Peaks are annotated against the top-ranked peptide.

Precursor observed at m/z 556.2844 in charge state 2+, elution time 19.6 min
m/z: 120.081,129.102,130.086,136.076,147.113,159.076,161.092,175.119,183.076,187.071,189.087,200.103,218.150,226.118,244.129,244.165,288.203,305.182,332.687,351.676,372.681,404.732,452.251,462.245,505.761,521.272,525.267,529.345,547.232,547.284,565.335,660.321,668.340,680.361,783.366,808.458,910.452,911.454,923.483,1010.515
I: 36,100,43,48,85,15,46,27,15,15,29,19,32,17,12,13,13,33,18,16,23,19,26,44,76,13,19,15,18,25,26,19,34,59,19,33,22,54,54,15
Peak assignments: y1 = 147.11 | y2 = 218.15 | y3 = 305.18 | y4 = 452.25 | y5 = 565.34 | y6 = 680.36 | y7 = 808.46 | y7^2+ = 404.73 | y8 = 923.48 | y8^2+ = 462.25 | y9 = 1010.52 | y9^2+ = 505.76 | b2 = 189.09 | b5 = 547.23 | b6 = 660.32 | y1-H2O = 129.10 | y1-NH3 = 130.09 | a2 = 161.09 | precursor-H2O^2+ = 547.28 | int(SA) = 159.08 | int(DK) = 244.13 | immonium F = 120.08
Assignment: TSDKDIFSAK
Confidence: 0.99
Molecular formula: C48H78N12O18; Theoretical neutral mass: 1110.5557 Da; Intensity explained: 68%; Bonds covered: 9 of 9; Protein match: DNA-directed RNA polymerase subunit beta (rpoB, A0A2A2UBE1); Neutral mass: 1110.554 Da; Order not shown by the fragments: none

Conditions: Peptides were produced with trypsin as the protease. Run on Orbitrap Exploris 480, fragmented with HCD.